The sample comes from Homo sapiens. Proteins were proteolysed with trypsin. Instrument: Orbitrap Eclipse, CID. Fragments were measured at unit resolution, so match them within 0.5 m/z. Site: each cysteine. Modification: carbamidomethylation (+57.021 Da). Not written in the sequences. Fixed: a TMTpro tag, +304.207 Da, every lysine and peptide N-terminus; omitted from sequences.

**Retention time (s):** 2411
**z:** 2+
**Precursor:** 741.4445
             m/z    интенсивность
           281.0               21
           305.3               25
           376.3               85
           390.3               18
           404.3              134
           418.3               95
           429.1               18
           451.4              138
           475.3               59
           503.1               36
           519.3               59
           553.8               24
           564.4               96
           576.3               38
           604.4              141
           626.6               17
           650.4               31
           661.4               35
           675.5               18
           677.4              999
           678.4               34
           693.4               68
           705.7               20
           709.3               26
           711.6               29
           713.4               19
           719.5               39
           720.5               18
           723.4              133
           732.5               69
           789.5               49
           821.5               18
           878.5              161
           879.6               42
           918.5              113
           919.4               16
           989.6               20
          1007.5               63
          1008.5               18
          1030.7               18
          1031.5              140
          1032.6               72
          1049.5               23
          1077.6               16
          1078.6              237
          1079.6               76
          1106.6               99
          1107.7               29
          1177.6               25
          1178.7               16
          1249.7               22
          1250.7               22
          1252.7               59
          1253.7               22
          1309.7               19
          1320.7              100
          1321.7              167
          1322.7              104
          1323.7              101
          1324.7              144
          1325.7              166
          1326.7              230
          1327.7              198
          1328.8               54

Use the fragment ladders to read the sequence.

Precursor m/z = 741.4445, charge = 2+, neutral mass = 1480.874 Da.

y series | from C-terminus | start H2O + H+ (19.018):
y1 451.4: +432.4 = K(+304.21)
y2 564.4: +113.0 = L/I
y3 693.4: +129.0 = E
y5 878.5: +185.1 = a gap consistent with A + N, or G + Q
y6 1007.5: +129.0 = E
y7 1078.6: +71.1 = A
Mass difference, last y ion to MH+: 403.3 = V with the terminal +304.21

b ions: N-terminus first, starting mass one proton (1.007):
b1 404.3: +403.3 = V with the terminal +304.21
b2 475.3: +71.0 = A
b3 604.4: +129.1 = E
b4 661.4: +57.0 = G
b5 789.5: +128.1 = Q
b6 918.5: +129.0 = E
b7 1031.5: +113.0 = L/I
Between the last b ion and the whole peptide (MH+ - H2O): 432.4 = K(+304.21)

The matched sequence, VAEGQELK, has a theoretical mass of 1480.875 Da. Telling L from I takes more than these masses.

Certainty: 0.99
Identified fragments: a1 at 376.3; b1 at 404.3; y1 at 451.4; b2 at 475.3; y2 at 564.4; a3 at 576.3; b3 at 604.4; b4 at 661.4; y3 at 693.4; prec-H2O^2+ at 732.5; b5 at 789.5; y5 at 878.5; y5 isotope at 879.6; b6 at 918.5; b6 isotope at 919.4; y6-H2O at 989.6; y6 at 1007.5; y6 isotope at 1008.5; b7 at 1031.5; b7 isotope at 1032.6; y7 at 1078.6; y7 isotope at 1079.6